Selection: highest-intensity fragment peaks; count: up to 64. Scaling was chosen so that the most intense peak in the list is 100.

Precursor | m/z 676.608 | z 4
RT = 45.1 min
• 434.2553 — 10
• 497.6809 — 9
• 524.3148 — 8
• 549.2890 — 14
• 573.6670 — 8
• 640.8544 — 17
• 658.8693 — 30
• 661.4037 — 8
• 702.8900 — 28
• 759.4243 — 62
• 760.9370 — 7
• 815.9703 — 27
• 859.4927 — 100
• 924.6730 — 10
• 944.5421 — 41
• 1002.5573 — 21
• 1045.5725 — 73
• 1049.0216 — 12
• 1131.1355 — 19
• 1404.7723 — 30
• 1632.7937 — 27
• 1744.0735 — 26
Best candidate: AENEGLSDGLSLIEEVKKEIDSISK (confidence 90%)
Calculated monoisotopic mass: 2702.3862 Da; Share of listed intensity explained: 67%; Bond coverage: 9 of 24; Measured neutral mass: 2702.403 Da; Order not shown by the fragments: A1-L6, S7-D8, G9-L10, E14-V16, K17-I20, S22-K25
Assignments: 434.2553 is y4+; 524.3148 is y9++; 549.2890 is y5+; 702.8900 is y12++; 759.4243 is y13++; 815.9703 is y14++; 859.4927 is y15++; 944.5421 is y17++; 1045.5725 is y19++; 1404.7723 is y12+

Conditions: The analysed material came from Arabidopsis thaliana. Experimental condition: strain: Col-0; time: 2.5 weeks growth; medium: soil, 16 hour photoperiod. Proteins were subjected to digestion with trypsin. Spectra from Q Exactive.